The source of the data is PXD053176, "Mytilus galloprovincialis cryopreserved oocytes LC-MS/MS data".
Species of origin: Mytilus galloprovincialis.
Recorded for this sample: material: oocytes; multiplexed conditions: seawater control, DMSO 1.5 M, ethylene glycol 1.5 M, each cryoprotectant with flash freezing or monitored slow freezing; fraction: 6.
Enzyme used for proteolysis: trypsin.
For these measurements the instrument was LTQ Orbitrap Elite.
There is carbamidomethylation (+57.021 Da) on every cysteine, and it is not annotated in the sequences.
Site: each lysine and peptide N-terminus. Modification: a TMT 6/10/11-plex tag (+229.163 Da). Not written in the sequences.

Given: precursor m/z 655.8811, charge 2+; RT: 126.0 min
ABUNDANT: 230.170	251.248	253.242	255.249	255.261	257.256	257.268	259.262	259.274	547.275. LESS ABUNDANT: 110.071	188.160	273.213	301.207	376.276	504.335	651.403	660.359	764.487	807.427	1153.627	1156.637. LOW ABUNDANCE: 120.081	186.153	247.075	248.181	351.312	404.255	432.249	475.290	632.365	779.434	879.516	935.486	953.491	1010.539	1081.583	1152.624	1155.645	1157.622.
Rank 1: AMDLFQK - 0.99
Monoisotopic mass: 1309.7470 Da
Matched intensity: 34%
Measured neutral mass: 1309.748 Da
Order not fixed by the main ion series: none
Labelled peaks: 120.081 -> F immonium, 230.170 -> tag ion, 273.213 -> a1, 301.207 -> b1, 376.276 -> y1, 404.255 -> a2, 432.249 -> b2, 504.335 -> y2, 547.275 -> b3, 632.365 -> a4, 651.403 -> y3, 660.359 -> b4, 764.487 -> y4, 779.434 -> a5, 807.427 -> b5, 879.516 -> y5, 935.486 -> b6